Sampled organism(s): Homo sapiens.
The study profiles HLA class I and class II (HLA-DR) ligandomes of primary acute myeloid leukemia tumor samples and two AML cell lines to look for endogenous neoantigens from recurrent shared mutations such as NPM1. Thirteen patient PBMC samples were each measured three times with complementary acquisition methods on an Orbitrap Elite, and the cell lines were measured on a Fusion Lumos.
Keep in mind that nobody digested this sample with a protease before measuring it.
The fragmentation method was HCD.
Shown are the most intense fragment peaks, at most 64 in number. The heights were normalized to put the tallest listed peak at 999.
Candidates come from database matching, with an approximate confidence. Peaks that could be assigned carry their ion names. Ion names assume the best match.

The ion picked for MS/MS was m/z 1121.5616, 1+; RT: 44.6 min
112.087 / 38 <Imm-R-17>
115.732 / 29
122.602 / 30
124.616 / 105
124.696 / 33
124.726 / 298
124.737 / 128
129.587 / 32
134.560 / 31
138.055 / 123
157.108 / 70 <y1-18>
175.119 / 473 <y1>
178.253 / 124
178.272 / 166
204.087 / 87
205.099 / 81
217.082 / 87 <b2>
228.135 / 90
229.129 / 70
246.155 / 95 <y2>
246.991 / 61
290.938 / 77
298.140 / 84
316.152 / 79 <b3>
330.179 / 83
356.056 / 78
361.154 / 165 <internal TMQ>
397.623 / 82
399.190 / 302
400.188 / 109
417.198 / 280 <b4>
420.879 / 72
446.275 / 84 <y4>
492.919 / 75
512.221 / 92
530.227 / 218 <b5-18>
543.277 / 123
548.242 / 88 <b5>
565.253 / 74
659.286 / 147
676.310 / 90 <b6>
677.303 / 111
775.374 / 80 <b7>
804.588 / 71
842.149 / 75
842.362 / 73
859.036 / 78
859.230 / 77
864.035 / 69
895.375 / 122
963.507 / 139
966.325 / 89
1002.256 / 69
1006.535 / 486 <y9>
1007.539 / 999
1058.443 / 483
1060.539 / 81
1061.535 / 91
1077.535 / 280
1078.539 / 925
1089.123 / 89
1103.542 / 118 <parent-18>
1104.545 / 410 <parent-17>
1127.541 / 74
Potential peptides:
1. DTVTMQVTAR	99%
Monoisotopic mass: 1120.5547 Da
Intensity explained: 29%
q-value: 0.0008
From protein: Coatomer subunit gamma-1 (COPG1, Q9Y678)
Protein positions: 850-859
Species: Homo sapiens
Precursor neutral mass: 1120.554 Da
Order not shown by the fragments: none